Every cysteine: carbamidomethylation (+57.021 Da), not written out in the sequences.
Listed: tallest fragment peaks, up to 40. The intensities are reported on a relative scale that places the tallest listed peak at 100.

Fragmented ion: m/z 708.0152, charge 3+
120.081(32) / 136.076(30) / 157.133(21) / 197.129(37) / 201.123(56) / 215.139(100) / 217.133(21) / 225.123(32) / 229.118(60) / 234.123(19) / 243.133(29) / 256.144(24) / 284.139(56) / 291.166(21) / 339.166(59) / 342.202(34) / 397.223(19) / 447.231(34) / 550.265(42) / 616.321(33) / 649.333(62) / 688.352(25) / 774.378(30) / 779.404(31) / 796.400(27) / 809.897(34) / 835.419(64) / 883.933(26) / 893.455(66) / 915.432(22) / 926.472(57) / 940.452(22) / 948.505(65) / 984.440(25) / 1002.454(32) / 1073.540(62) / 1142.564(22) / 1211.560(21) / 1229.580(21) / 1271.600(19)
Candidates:
1. ELNFAYLEINPFVMQGSK with a sodium ion in place of a proton (+21.982 Da); the site is not settled (confidence 0.90)
Precursor neutral mass: 2121.024 Da
Assignments: 120.081 (imm(F)); 136.076 (imm(Y)); 215.139 (a2); 225.123 (b2-H2O); 243.133 (b2); 291.166 (y3); 339.166 (b3-H2O); 447.231 (y8++); 550.265 (y5); 649.333 (y6); 774.378 (y13++); 796.400 (y7); 809.897 (y14++); 893.455 (y8); 940.452 (y16++); 984.440 (b8-H2O); 1002.454 (b8); 1211.560 (b10-H2O); 1229.580 (b10); 1271.600 (y11)

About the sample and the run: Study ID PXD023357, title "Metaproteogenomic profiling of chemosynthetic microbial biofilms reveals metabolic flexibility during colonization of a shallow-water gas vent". Digestion: trypsin.